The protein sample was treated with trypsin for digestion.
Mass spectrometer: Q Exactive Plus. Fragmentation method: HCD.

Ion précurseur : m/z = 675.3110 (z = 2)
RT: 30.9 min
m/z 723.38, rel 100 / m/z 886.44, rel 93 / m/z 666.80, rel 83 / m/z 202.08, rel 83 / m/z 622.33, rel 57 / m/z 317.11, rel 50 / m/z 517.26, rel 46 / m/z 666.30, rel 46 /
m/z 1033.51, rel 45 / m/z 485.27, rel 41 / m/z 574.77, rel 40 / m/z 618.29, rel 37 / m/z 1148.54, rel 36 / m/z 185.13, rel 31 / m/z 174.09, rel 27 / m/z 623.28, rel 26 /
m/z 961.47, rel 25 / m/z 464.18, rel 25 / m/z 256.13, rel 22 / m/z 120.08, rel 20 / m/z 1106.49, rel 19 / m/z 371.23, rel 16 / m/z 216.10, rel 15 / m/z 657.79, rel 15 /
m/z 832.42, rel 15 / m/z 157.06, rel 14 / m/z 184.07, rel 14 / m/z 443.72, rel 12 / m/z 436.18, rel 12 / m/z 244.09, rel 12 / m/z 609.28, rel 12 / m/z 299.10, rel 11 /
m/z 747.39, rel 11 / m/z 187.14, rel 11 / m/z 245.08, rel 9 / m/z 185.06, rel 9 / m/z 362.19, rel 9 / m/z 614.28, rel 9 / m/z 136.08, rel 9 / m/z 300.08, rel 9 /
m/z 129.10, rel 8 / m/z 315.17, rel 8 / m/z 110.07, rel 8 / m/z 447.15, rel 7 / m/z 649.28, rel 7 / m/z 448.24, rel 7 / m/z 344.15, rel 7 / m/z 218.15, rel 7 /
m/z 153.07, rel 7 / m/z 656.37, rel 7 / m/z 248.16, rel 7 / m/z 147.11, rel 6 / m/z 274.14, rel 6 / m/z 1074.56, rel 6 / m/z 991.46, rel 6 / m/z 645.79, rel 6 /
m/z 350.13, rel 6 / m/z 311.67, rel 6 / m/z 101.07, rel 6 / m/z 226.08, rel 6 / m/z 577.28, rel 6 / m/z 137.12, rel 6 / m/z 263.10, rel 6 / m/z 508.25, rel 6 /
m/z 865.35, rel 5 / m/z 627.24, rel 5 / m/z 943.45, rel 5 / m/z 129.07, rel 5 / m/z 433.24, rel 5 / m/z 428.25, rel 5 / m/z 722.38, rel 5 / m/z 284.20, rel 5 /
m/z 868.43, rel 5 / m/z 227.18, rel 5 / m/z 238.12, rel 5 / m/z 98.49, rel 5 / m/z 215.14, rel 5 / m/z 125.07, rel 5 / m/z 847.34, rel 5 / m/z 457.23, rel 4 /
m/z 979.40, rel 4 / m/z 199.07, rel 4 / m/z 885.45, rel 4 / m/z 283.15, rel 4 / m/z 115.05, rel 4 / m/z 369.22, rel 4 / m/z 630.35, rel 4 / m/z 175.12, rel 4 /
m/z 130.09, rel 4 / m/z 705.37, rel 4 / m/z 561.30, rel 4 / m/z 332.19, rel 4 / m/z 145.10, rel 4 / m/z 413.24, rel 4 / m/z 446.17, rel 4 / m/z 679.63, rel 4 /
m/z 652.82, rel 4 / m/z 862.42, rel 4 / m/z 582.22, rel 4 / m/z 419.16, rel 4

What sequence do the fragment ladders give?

The neutral mass calculated from the precursor m/z 675.3110 and charge 2+ is 1348.607 Da.

y ions: C-terminus first, starting mass water plus a proton (19.018):
y1 185.13: +166.11 = R(+10.01)
y2 284.20: +99.07 = V
y3 371.23: +87.03 = S
y4 485.27: +114.04 = N
y5 622.33: +137.06 = H
y6 723.38: +101.05 = T
y7 886.44: +163.06 = Y
y8 1033.51: +147.07 = F
y9 1148.54: +115.03 = D
MH+ exceeds the last y ion by 201.07, corresponding to possibly N + S

The b ions, taken from the N-terminus, build up from a proton (1.007):
b2 202.08: +201.07 = possibly N + S
b3 317.11: +115.03 = D
b4 464.18: +147.07 = F
b5 627.24: +163.06 = Y
b7 865.35: +238.11 = possibly H + T
b8 979.40: +114.05 = N
From: last b ion; to: whole peptide (MH+ - H2O); difference: 352.20 = a gap, not read here

Result: [201.07 Da]DFYTHNSVR(+10), incomplete where a mass is shown.

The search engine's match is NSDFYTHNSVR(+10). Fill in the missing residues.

Gap 201.07 -> NS (201.075)
Its calculated mass is 1348.604 Da, and the precursor gives 1348.607.

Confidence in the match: 0.99
Fragment matches:
- y_6, 723.38
- y_7, 886.44
- parent-17(2+), 666.80
- b_2, 202.08
- y_5, 622.33
- b_3, 317.11
- y_8(2+), 517.26
- parent-18(2+), 666.30
- y_8, 1033.51
- y_4, 485.27
- y_9(2+), 574.77
- y_10(2+), 618.29
- y_9, 1148.54
- y_1, 185.13
- a_2, 174.09
- b_4, 464.18
- F immonium, 120.08
- y_3, 371.23
- b_2-18, 184.07
- y_7(2+), 443.72
- a_4, 436.18
- y_10-18(2+), 609.28
- b_3-18, 299.10
- b_2-17, 185.06
- y_6(2+), 362.19
- Y immonium, 136.08
- b_3-17, 300.08
- H immonium, 110.07
- b_4-17, 447.15
- int SDF, 350.13
- y_5(2+), 311.67
- int DF, 263.10
- y_8-18(2+), 508.25
- b_7, 865.35
- b_5, 627.24
- y_2, 284.20
- y_7-18, 868.43
- b_7-18, 847.34
- b_8, 979.40
- y_6-18, 705.37
- b_4-18, 446.17